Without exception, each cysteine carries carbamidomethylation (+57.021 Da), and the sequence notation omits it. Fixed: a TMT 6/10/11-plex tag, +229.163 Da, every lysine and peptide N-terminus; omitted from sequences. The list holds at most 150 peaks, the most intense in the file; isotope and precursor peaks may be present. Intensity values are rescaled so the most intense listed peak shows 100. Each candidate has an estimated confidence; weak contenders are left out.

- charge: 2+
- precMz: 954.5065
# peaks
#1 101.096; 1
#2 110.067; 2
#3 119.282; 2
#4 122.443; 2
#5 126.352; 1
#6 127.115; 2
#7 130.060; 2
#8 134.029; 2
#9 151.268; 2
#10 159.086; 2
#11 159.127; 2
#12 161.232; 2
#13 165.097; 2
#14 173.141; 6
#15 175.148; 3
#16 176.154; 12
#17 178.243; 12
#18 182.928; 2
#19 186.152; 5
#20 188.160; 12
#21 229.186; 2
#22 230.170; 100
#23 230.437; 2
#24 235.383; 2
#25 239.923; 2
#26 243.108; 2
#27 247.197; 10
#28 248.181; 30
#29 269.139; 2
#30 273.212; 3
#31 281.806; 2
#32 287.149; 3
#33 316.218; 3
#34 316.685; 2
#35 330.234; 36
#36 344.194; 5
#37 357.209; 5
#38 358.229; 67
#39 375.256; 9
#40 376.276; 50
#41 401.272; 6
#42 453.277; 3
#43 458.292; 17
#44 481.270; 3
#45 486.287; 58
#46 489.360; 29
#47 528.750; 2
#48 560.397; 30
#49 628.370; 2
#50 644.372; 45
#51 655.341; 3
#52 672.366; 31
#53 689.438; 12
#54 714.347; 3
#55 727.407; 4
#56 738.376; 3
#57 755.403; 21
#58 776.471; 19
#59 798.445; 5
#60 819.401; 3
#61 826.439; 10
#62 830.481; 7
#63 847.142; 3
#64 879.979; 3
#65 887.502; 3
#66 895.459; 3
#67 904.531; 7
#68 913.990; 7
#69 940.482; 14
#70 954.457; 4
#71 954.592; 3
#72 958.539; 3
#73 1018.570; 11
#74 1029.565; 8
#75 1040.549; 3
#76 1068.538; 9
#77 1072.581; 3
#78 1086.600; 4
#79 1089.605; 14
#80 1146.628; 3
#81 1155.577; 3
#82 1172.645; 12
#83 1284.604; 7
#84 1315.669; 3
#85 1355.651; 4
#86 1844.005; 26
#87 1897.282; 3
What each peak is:
376.276  y_1 +K
489.360  y_2 +L
560.397  y_3 +A
689.438  y_4 +E
776.471  y_5 +S
904.531  y_6 +Q
1018.570  y_7 +N
1089.605  y_8 +A
358.229  b_1 +Q
486.287  b_2 +Q
672.366  b_3 +W
819.401  b_4 +M[+15.9949]
887.502  y_6-NH3
1072.581  y_8-NH3
1172.645  y_9-CH4SO
655.341  b_3-NH3
755.403  b_4-CH4SO
826.439  b_5-CH4SO
940.482  b_6-CH4SO
1068.538  b_7-CH4SO
1155.577  b_8-CH4SO
1355.651  b_10-CH4SO
330.234  a_1
458.292  a_2
644.372  a_3
243.108  int NQ
230.170  whole tag
ID: QQWM[+15.9949]ANQSEALK (prob. 99%)
Modifications: oxidation on M4; Elemental formula: C77[13C]8H136N20[15N]2O25S; Precursor mass error: +0.4 ppm; Bonds covered: 11 of 11; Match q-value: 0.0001; Protein match: Probable E3 ubiquitin-protein ligase IRF2BPL (IRF2BPL, Q9H1B7)

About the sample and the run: This sample is of Homo sapiens origin. The sample: material: secretome (cell culture supernatant). Digest: trypsin. MS/MS acquired on Q Exactive.